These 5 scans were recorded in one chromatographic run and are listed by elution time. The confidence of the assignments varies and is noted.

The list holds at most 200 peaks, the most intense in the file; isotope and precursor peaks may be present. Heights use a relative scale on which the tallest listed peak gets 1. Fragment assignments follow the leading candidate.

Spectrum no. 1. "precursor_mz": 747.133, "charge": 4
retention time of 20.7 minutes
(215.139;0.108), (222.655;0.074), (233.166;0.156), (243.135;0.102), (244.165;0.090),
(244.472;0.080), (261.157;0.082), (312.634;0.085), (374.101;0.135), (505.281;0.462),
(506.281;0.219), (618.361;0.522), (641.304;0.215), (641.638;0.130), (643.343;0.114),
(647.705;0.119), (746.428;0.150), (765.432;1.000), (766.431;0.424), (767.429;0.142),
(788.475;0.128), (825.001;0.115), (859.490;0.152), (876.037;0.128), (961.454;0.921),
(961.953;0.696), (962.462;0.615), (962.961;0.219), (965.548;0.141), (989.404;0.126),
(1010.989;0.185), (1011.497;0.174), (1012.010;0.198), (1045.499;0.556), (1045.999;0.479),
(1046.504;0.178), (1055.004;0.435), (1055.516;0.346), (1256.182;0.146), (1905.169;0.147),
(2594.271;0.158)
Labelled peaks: 215.139 is a2 | 233.166 is LF-28 internal | 243.135 is b2 | 261.157 is LF internal | 505.281 is y4 | 506.281 is y4 13C | 618.361 is y5 | 641.304 is b17^3 | 641.638 is b17^3 13C | 765.432 is y6 | 766.431 is y6 13C | 767.429 is y6 13C2 | 961.454 is b17^2 | 961.953 is b17^2 13C | 962.462 is b17^2 13C2 | 962.961 is b17^2 13C3 | 965.548 is y8 | 1010.989 is b18^2 | 1011.497 is b18^2 13C | 1045.499 is b19-18^2 | 1045.999 is b19-18^2 13C | 1046.504 is b19-18^2 13C2 | 2594.271 is b23-18
Proposed peptide: IEGVHHEFDSLRGVTEDVSLFIMNLK
Posterior probability: 60%
Could also be: other 40%

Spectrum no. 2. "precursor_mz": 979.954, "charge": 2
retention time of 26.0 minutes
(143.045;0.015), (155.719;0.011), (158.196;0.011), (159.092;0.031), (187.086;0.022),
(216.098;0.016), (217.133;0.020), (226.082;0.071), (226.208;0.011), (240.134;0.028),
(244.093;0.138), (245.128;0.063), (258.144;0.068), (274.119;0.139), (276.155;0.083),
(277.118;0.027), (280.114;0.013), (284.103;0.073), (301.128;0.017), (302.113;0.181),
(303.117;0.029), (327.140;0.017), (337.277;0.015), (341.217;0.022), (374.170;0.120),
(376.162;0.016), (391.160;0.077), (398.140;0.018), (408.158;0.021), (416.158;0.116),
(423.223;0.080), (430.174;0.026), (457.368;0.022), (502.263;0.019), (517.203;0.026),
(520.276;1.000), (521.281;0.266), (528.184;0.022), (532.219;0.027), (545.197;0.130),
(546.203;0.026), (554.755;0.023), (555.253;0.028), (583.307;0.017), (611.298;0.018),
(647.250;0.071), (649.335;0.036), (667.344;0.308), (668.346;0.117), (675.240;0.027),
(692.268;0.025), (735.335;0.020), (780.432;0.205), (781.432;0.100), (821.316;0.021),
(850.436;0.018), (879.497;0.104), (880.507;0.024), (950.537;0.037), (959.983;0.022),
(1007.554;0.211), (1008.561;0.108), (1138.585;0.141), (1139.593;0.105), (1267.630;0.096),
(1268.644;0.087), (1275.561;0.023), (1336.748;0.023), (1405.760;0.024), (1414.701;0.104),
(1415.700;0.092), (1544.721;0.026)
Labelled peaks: 159.092 is Imm-W | 216.098 is NE-28 internal | 217.133 is FP-28 internal | 226.082 is NE-18 internal | 244.093 is NE internal | 245.128 is FP internal | 258.144 is y2-18 | 274.119 is a2 | 276.155 is y2 | 277.118 is EF internal | 284.103 is b2-18 | 301.128 is WN internal | 302.113 is b2 | 303.117 is b2 13C | 341.217 is GAVL internal | 374.170 is PFE internal | 391.160 is NEF internal | 398.140 is b3-18 | 408.158 is FEM internal | 416.158 is b3 | 423.223 is y3 | 430.174 is WNE internal | 502.263 is y4-18 | 517.203 is a4 | 520.276 is y4 | 521.281 is y4 13C | 545.197 is b4 | 546.203 is b4 13C | 649.335 is y5-18 | 667.344 is y5 | 668.346 is y5 13C | 675.240 is b5-17 | 692.268 is b5 | 780.432 is y6 | 781.432 is y6 13C | 821.316 is b6 | 879.497 is y7 | 880.507 is y7 13C | 950.537 is y8 | 1007.554 is y9 | 1008.561 is y9 13C | 1138.585 is y10 | 1139.593 is y10 13C | 1267.630 is y11 | 1268.644 is y11 13C | 1414.701 is y12 | 1415.700 is y12 13C
Proposed peptide: DWNEFEMGAVLFPFEK
Posterior probability: 99%
Could also be: none in contention
Elemental formula: C93H127N19O26S; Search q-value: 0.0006

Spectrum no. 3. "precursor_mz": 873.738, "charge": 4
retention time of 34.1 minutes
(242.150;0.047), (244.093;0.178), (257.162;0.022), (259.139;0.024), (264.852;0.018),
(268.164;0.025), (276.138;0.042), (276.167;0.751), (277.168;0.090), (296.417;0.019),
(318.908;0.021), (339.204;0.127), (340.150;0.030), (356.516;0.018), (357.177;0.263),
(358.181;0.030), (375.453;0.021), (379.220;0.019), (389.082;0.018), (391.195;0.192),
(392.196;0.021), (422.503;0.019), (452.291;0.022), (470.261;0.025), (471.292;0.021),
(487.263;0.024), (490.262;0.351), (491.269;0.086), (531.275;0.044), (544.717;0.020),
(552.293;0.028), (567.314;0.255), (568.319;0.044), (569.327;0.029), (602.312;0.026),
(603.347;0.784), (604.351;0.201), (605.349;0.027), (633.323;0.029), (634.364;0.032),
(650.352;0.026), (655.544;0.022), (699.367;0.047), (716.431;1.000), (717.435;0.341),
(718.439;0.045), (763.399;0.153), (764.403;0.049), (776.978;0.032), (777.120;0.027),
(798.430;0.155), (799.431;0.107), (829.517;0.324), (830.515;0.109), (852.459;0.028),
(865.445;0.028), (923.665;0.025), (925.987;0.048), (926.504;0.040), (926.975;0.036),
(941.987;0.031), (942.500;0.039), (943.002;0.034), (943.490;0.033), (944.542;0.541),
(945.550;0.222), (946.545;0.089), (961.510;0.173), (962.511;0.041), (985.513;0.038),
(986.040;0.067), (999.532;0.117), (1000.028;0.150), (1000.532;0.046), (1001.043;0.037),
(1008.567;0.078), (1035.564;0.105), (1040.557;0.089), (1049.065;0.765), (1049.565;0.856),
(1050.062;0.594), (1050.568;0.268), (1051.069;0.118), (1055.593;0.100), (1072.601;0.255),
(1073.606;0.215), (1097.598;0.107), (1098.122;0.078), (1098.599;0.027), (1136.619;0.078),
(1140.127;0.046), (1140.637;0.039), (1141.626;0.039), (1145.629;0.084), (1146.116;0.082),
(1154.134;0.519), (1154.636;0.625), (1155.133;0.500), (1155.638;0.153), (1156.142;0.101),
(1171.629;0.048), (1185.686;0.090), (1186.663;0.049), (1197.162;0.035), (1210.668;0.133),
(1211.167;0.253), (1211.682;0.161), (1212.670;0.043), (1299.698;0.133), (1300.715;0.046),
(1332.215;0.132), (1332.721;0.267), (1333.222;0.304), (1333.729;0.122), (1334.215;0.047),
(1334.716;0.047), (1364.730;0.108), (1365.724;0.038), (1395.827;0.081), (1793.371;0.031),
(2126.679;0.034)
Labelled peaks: 242.150 is LQ internal | 244.093 is QD internal | 257.162 is AGK internal | 259.139 is y2-17 | 268.164 is b3-18 | 276.167 is y2 | 277.168 is y2 13C | 339.204 is PLQ internal | 357.177 is IQD internal | 358.181 is IQD internal 13C | 391.195 is y3 | 392.196 is y3 13C | 452.291 is PIIQ internal | 470.261 is IIQD internal | 471.292 is b5 | 490.262 is y4 | 491.269 is FFVP internal | 531.275 is HFFV internal | 552.293 is PGIHF internal | 567.314 is PIIQD internal | 568.319 is PIIQD internal 13C | 569.327 is PIIQD internal 13C2 | 603.347 is y5 | 604.351 is y5 13C | 605.349 is y5 13C2 | 634.364 is b6 | 650.352 is b12^2 | 699.367 is PGIHFF internal | 716.431 is y6 | 717.435 is y6 13C | 718.439 is y6 13C2 | 763.399 is b7 | 764.403 is b7 13C | 829.517 is y7 | 830.515 is y7 13C | 852.459 is b16^2 | 925.987 is b17^2 | 943.490 is b9-18 | 944.542 is y8 | 945.550 is y8 13C | 946.545 is y8 13C2 | 961.510 is b9 | 962.511 is b9 13C | 999.532 is b18^2 | 1000.028 is b18^2 13C | 1000.532 is b18^2 13C2 | 1001.043 is b18^2 13C3 | 1049.065 is b19^2 | 1049.565 is b19^2 13C | 1050.062 is b19^2 13C2 | 1050.568 is b19^2 13C3 | 1072.601 is y9 | 1073.606 is y9 13C | 1097.598 is b20^2 | 1145.629 is b21-17^2 | 1154.134 is b21^2 | 1154.636 is b21^2 13C | 1155.133 is b21^2 13C2 | 1155.638 is b21^2 13C3 | 1171.629 is b11 | 1185.686 is y10 | 1210.668 is b22^2 | 1211.167 is b22^2 13C | 1299.698 is b12 | 1332.215 is b24^2 | 1332.721 is b24^2 13C | 1333.222 is b24^2 13C2 | 1333.729 is b24^2 13C3 | 1395.827 is y12
Proposed peptide: ITAGKYEPTPLQPGIHFFVPIIQDILIVDTR
Posterior probability: 99%
Could also be: none in contention
Elemental formula: C165H259N39O44; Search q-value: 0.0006

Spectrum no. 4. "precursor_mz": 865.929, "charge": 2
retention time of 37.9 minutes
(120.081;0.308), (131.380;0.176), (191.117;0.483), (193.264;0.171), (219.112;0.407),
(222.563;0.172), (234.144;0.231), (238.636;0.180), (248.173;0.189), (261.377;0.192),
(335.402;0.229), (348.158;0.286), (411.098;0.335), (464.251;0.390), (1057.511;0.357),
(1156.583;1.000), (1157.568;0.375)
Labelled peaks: 120.081 is Imm-F | 191.117 is a2 | 219.112 is b2 | 234.144 is y2 | 348.158 is b3 | 464.251 is y4 | 1057.511 is y9 | 1156.583 is y10
Proposed peptide: AFENLVSDMFLMVSK
Posterior probability: 90%
Could also be: none in contention
Elemental formula: C78H123N17O23S2; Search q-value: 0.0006

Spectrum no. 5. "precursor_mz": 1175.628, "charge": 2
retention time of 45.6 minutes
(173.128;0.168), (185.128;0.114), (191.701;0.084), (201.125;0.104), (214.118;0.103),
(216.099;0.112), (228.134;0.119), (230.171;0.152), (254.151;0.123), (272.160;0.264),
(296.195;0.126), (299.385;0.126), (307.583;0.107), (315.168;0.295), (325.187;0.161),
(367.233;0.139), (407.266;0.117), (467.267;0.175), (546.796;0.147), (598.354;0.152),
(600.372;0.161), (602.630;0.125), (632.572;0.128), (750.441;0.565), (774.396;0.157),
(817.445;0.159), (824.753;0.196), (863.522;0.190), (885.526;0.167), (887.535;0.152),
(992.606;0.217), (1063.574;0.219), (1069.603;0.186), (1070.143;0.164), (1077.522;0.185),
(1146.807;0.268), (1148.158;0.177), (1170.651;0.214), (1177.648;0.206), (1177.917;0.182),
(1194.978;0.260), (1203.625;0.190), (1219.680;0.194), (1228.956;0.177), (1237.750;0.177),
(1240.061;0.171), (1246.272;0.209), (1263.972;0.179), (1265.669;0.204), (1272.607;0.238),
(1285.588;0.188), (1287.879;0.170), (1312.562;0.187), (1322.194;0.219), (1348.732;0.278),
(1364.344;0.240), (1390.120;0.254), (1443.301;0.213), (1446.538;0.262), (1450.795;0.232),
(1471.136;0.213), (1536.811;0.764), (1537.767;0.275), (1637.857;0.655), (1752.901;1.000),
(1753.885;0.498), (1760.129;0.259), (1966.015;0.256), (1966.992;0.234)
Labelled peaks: 185.128 is b2 | 254.151 is b3-18 | 272.160 is b3 | 315.168 is SLN internal | 367.233 is b4-18 | 407.266 is y3 | 598.354 is b6 | 750.441 is y6 | 863.522 is y7 | 1219.680 is y10 | 1348.732 is y11 | 1536.811 is y13 | 1637.857 is y14 | 1752.901 is y15 | 1966.015 is y17
Proposed peptide: AISLNVDTSTEDLQITLEFLK
Posterior probability: 99%
Could also be: none in contention
Elemental formula: C104H172N24O37; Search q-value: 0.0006

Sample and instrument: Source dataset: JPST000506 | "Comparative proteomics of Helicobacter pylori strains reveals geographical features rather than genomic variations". Sample details: organism: Helicobacter pylori. The digest was prepared with trypsin.